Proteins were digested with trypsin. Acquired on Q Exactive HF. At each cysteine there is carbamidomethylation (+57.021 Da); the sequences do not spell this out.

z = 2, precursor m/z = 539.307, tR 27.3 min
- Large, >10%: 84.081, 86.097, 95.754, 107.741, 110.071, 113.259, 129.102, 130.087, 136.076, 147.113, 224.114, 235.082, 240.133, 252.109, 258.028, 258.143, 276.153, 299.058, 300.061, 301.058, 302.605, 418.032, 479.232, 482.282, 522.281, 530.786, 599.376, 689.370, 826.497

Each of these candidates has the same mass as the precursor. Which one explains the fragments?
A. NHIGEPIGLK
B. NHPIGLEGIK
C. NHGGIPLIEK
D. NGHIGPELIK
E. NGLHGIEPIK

Select C (NHGGIPLIEK). Looking at matched b and y ions, we get 4 for A, 4 for B, 8 for C, 4 for D and 4 for E.

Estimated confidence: 99%
Matched peaks: 84.081 (immonium K-NH3), 86.097 (immonium L/I), 110.071 (immonium H), 129.102 (y1-H2O+), 130.087 (y1-NH3+), 147.113 (y1+), 224.114 (a2+), 235.082 (b2-NH3+), 252.109 (b2+), 258.143 (y2-H2O+), 276.153 (y2+), 479.232 (b5+), 482.282 (y9++), 530.786 (prec-NH3++), 599.376 (y5+), 689.370 (b7+), 826.497 (y8+)